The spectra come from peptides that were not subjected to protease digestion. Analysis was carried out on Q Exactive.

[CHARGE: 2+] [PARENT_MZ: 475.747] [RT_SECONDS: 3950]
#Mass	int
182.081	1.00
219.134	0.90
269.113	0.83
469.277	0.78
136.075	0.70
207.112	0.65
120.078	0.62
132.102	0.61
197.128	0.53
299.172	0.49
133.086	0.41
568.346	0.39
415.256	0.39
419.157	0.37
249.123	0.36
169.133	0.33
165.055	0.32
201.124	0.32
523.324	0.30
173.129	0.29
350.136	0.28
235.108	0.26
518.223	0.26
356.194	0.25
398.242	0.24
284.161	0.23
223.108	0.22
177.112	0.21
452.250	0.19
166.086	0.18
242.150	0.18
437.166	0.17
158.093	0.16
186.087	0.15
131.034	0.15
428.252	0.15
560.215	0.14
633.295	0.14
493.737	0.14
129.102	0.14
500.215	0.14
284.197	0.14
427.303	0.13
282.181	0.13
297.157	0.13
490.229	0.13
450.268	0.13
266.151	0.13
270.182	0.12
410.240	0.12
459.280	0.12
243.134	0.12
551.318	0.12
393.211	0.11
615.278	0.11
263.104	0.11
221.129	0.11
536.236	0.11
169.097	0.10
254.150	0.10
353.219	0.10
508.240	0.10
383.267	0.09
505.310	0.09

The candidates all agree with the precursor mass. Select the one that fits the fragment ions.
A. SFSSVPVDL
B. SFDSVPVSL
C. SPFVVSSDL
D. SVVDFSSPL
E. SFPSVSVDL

B, which is SFDSVPVSL. How many b and y ions does each candidate match? 3 for A, 7 for B, 1 for C, 1 for D and 2 for E.

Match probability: 99%
Peak labels: 132.102 [y1] | 219.134 [y2] | 415.256 [y4] | 235.108 [b2] | 350.136 [b3] | 437.166 [b4] | 536.236 [b5] | 201.124 [y2-18] | 419.157 [b4-18] | 518.223 [b5-18] | 615.278 [b6-18] | 207.112 [a2] | 508.240 [a5] | 266.151 [internal SVP-18] | 284.161 [internal SVP]